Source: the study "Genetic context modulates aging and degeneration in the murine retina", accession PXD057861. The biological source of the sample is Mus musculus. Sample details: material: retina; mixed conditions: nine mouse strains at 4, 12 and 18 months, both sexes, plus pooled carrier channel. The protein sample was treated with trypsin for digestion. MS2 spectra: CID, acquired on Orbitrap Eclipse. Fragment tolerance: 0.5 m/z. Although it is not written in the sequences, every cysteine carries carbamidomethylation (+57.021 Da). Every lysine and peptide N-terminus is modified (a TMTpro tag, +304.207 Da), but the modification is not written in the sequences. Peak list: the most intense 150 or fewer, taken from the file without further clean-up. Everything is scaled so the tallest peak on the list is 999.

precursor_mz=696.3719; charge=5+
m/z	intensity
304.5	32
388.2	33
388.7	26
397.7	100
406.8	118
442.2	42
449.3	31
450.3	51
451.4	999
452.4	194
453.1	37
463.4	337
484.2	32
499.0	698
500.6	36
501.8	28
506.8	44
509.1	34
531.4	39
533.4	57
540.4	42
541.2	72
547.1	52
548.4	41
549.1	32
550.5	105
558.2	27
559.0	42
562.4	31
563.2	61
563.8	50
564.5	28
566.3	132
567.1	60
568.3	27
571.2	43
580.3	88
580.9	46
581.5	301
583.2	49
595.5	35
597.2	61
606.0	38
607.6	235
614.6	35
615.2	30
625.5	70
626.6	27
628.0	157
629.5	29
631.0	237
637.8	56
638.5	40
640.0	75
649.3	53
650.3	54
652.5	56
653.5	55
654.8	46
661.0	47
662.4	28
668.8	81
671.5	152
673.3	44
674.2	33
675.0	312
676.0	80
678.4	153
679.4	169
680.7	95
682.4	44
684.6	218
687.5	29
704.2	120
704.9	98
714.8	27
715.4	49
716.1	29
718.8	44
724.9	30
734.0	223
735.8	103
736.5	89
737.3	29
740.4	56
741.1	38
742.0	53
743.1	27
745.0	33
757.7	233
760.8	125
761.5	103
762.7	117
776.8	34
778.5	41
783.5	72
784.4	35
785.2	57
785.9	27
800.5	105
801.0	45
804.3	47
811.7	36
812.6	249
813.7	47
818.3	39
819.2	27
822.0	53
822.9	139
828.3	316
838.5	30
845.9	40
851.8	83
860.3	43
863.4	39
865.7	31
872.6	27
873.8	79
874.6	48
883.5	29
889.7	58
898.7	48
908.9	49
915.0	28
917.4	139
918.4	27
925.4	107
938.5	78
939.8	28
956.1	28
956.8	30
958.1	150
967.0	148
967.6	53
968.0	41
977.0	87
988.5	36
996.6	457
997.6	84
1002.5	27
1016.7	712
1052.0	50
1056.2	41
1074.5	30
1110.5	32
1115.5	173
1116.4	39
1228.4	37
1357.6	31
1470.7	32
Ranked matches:
1. GSVTYIAPPGNYDASDVVLELEFEGVK	99%
Modifications: only the fixed ones | Calculated monoisotopic mass: 3476.8212 Da | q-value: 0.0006 | Protein match: V-type proton ATPase catalytic subunit A (Atp6v1a, P50516) | Taxon: Mus musculus | Neutral mass: 3476.823 Da | Stretches of unproven order: G1-S2, T4-Y5, P8-V17, E20-F23
Peak labels:
| m/z | ion |
|---|---|
| 451.4 | y1 |
| 550.5 | y2 |
| 607.6 | y3 |
| 736.5 | y4 |
| 628.0 | y8^2 |
| 684.6 | y9^2 |
| 734.0 | y10^2 |
| 449.3 | b2 |
| 548.4 | b3 |
| 812.6 | b5 |
| 925.4 | b6 |
| 463.4 | b6^2 |
| 996.6 | b7 |
| 499.0 | b7^2 |
| 452.4 | y1 isotope |
| 813.7 | b5 isotope |
| 997.6 | b7 isotope |